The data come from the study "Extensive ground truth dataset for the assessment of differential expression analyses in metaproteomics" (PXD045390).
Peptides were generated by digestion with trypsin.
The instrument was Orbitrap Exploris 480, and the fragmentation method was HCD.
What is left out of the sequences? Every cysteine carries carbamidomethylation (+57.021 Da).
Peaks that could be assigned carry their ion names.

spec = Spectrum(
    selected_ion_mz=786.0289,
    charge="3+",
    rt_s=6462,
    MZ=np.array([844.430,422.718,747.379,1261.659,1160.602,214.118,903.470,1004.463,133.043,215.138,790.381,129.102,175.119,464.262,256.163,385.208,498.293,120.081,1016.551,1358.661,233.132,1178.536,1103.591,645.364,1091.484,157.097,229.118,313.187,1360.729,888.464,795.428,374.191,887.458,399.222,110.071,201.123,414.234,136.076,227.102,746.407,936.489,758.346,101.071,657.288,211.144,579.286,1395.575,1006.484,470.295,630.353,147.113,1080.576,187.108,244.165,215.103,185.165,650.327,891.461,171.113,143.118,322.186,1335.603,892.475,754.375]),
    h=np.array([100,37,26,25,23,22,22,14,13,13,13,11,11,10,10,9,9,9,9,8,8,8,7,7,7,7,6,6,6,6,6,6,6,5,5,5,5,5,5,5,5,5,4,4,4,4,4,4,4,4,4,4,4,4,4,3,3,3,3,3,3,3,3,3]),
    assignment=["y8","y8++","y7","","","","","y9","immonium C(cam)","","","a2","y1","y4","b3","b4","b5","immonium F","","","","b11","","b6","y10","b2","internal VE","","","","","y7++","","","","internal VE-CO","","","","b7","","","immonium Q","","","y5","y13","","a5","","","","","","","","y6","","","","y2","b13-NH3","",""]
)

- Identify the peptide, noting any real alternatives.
  GVVELFTSQGCSSCPPADAAFR, confident

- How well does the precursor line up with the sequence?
  The calculated value is m/z 786.0281, and the resulting error is +1.1 ppm.

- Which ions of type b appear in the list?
  b2, b3, b4, b5, b6, b7 and b11.